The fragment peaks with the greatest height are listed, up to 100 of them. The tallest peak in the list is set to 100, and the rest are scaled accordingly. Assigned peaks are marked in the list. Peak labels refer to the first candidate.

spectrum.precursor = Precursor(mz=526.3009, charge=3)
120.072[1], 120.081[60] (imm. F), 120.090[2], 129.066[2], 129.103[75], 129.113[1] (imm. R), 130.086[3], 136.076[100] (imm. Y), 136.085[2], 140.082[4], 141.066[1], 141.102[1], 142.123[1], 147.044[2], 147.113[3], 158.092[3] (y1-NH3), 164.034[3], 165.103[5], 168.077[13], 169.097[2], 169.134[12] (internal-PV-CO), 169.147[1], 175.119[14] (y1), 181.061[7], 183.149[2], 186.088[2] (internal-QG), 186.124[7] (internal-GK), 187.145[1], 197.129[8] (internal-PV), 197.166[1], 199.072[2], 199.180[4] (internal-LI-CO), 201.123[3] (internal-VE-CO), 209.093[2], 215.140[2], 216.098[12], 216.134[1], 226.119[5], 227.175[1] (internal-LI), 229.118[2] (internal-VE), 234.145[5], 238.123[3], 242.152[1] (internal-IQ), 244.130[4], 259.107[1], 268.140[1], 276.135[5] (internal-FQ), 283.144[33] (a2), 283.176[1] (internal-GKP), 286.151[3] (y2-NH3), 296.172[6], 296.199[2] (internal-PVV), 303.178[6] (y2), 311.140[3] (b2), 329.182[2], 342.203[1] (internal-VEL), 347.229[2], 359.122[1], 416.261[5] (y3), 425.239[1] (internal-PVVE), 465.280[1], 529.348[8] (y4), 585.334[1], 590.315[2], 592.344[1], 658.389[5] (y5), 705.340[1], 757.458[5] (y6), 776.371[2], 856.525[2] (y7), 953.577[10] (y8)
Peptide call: YFQGKPVVELIQR 99%
PTMs: none; Elemental formula: C74H117N19O19; Monoisotopic mass: 1575.8773 Da; Mass error: +2.3 ppm; Bonds covered: 9 of 12; Order taken from the database: Y1-F2, Q3-K5

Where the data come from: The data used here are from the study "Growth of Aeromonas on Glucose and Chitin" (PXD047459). Organisms in this study: Aeromonas bestiarum and Aeromonas rivuli. Proteolysis was carried out with trypsin. Precursors were fragmented using HCD; instrument: Q Exactive HF.